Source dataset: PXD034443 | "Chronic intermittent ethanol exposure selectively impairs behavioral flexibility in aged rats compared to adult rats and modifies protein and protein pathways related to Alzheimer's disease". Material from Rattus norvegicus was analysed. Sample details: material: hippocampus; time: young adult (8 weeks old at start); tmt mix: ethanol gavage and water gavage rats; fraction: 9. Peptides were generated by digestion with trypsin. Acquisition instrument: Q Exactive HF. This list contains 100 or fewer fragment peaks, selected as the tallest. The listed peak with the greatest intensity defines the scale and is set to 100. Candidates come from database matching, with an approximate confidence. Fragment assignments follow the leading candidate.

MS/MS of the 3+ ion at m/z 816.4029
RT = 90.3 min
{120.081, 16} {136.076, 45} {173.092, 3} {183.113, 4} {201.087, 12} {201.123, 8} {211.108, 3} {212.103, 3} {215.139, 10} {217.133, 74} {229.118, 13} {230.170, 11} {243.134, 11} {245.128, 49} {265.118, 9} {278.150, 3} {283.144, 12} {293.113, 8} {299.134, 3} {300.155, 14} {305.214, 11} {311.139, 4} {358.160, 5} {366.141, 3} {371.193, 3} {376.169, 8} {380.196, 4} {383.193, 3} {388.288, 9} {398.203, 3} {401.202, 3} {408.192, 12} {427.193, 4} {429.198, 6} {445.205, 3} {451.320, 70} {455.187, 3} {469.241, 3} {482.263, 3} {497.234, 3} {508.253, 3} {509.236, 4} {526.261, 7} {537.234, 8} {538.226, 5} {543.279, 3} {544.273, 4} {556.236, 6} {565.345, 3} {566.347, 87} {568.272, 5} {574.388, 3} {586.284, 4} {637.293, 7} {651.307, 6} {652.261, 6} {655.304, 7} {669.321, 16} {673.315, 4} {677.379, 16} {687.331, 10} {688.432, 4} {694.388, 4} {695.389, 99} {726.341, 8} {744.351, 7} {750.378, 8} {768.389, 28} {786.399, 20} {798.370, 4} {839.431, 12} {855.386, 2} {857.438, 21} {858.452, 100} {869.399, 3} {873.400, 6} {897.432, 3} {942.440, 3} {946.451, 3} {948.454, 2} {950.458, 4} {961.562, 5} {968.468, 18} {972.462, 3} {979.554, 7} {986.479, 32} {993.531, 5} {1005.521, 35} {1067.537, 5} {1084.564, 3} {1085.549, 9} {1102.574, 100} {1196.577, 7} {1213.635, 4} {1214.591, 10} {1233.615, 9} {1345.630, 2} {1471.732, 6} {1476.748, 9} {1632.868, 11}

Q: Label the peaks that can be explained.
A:
m/z 451.320: y1 +K[TMTpro]
m/z 566.347: y2 +D
m/z 695.389: y3 +E
m/z 858.452: y4 +Y
m/z 1005.521: y5 +F
m/z 1102.574: y6 +P
m/z 1233.615: y7 +M
m/z 243.134: b2 +LE
m/z 300.155: b3 +G
m/z 371.193: b4 +A
m/z 586.284: b7 +GSA
m/z 687.331: b8 +T
m/z 786.399: b9 +V
m/z 857.438: b10 +A
m/z 986.479: b11 +E
m/z 1085.549: b12 +V
m/z 1214.591: b13 +E
m/z 1345.630: b14 +M
m/z 677.379: y3-18
m/z 1084.564: y6-18
m/z 543.279: y6-17^2
m/z 673.315: y8-17^2
m/z 497.234: b6-18
m/z 568.272: b7-18
m/z 669.321: b8-18
m/z 768.389: b9-18
m/z 839.431: b10-18
m/z 968.468: b11-18
m/z 1067.537: b12-18
m/z 1196.577: b13-18
m/z 215.139: a2
m/z 173.092: AT internal
m/z 183.113: TV-18 internal
m/z 201.087: AE internal
m/z 201.123: TV internal
m/z 211.108: EV-18 internal
m/z 217.133: PF-28 internal
m/z 229.118: EV internal
m/z 245.128: PF internal
m/z 265.118: YE-28 internal
m/z 283.144: FY-28 internal
m/z 293.113: YE internal
m/z 311.139: FY internal
m/z 358.160: EVE internal
m/z 376.169: MPF internal
m/z 401.202: TVAE internal
m/z 408.192: PFY internal
m/z 429.198: AEVE internal
m/z 537.234: PFYE internal
m/z 652.261: PFYED internal
m/z 120.081: imm F
m/z 136.076: imm Y
m/z 305.214: whole tag

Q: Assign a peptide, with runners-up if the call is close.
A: LEGAGSATVAEVEMPFYEDK[TMTpro]
P(correct): 99%
Runners-up: none found

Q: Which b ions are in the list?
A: b2, b3, b4, b7, b8, b9, b10, b11, b12, b13 and b14.